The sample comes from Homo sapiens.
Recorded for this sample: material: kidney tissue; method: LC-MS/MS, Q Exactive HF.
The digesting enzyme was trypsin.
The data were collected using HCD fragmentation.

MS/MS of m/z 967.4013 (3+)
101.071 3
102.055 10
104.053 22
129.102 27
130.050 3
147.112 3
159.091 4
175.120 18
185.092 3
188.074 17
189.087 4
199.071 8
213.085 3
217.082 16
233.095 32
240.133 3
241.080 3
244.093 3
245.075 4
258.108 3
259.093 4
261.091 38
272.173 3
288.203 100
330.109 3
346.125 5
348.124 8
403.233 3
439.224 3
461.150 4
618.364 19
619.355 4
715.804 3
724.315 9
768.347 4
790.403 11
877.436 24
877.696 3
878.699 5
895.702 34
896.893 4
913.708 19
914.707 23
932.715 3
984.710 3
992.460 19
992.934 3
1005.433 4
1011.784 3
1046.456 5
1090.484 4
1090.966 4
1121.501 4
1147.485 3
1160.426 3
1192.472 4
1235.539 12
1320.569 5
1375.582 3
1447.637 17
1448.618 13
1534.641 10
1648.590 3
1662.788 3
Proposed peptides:
1) MESEEDSNWEKSPDNEDSGDSKDIR with an M+1 precursor (probable, 90%)
Chemical formula: C115H175N33O53S; Calculated mass: 2898.1734 Da; Explained intensity: 68%; Bonds covered: 16 of 24; Source protein: Golgi phosphoprotein 3-like (GOLPH3L, Q9H4A5); Location: 21-45; Order not fixed by the main ion series: M1-E2, D6-S7, N8-E10, P13-D14, G19-D20, S21-K22
Fragment matches: y2+ (288.20) | b2+ (261.09) | a2+ (233.10) | y8+ (877.44) | Imm-M (104.05) | y5+ (618.36) | y9+ (992.46) | y1+ (175.12) | y13+ (1447.64) | int. ES (217.08) | y11+ (1235.54) | y7+ (790.40) | y14+ (1534.64) | Imm-E (102.06) | y13++ (724.32) | b3+ (348.12) | int. ES-H2O (199.07) | int. ESE (346.13) | y18++ (1046.46) | int. ES-CO (189.09) | Imm-W (159.09) | y10+ (1121.50) | int. ED (245.08) | int. SEED (461.15) | int. EE (259.09) | y3+ (403.23) | int. NE (244.09) | int. SP (185.09) | y13-NH3++ (715.80) | y15+ (1662.79) | y20++ (1147.49) | int. PD (213.09) | y8++ (439.22) | y24-H2O++ (1375.58) | b3-H2O+ (330.11) | int. EE-H2O (241.08)